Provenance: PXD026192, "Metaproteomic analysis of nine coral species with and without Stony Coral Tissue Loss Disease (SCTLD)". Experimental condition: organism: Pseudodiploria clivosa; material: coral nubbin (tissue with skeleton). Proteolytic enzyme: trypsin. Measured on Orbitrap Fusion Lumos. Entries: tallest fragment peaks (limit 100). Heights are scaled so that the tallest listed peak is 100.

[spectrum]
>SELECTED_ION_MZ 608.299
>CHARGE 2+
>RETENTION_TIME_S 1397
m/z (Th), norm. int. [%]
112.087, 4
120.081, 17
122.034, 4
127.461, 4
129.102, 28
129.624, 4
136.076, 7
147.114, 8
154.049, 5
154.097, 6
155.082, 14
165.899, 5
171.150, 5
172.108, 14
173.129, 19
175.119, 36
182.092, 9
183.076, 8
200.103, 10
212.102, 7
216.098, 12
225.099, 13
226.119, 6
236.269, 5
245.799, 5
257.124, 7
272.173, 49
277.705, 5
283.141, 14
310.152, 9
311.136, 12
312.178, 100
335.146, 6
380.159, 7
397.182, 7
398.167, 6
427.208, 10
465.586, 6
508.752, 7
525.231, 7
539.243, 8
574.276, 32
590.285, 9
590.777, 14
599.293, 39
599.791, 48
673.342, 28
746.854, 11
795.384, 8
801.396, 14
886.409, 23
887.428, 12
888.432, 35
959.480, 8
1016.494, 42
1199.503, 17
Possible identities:
1. QAGASEVFNHR (confidence 0.99)
PTMs: none
Formula: C51H78N18O17
Calculated mass: 1214.5792 Da
Backbone bonds with an ion: 6 of 10
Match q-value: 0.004
Observed mass: 1214.583 Da
Stretches of unproven order: Q1-A2, E6-N9
Marked peaks: imm(R-NH3) = 112.087 | imm(F) = 120.081 | a2+ = 172.108 | y1+ = 175.119 | b2-H2O+ = 182.092 | b2-NH3+ = 183.076 | b2+ = 200.103 | internal GAS = 216.098 | b3+ = 257.124 | b4-H2O+ = 310.152 | b4-NH3+ = 311.136 | y2+ = 312.178 | b5-H2O+ = 397.182 | b5-NH3+ = 398.167 | y9++ = 508.752 | precursor-H2O++ = 599.293 | precursor-NH3++ = 599.791 | y6+ = 801.396 | b9-H2O+ = 886.409 | y7+ = 888.432 | y8+ = 959.480 | y9+ = 1016.494